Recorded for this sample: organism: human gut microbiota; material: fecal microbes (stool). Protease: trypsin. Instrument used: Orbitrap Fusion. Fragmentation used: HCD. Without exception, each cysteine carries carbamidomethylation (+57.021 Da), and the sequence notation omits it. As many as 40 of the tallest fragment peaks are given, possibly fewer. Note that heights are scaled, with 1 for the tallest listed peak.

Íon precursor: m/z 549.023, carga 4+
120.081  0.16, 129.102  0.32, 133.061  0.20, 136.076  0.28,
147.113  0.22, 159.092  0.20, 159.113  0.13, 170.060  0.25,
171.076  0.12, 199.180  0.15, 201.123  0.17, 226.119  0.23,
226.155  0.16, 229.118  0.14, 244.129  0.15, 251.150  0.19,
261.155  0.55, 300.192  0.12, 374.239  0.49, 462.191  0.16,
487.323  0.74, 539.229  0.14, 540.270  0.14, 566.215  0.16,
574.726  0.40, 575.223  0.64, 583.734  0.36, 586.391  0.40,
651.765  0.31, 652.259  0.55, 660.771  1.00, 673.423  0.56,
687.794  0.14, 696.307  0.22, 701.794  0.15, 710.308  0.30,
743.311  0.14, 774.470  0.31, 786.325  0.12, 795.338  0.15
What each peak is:
660.771 → b12++
487.323 → y4
575.223 → b10-NH3++
673.423 → y6
261.155 → y2
652.259 → b12-NH3++
374.239 → y3
574.726 → b10-H2O++
586.391 → y5
583.734 → b10++
129.102 → y1-H2O
774.470 → y7
651.765 → b12-H2O++
710.308 → b13++
147.113 → y1
201.123 → VT internal
462.191 → b8++
120.081 → immonium F
244.129 → y2-NH3
701.794 → b13-NH3++
795.338 → b15-H2O++
300.192 → SVL internal
Putative peptide: QDHNGFSHQDPGVTSVLLNK
P(correct): 0.99
Calculated monoisotopic mass: 2192.0610 Da | Matched intensity: 73% | Neutral mass: 2192.063 Da | Order not shown by the fragments: Q1-H8, Q9-D10, P11-G12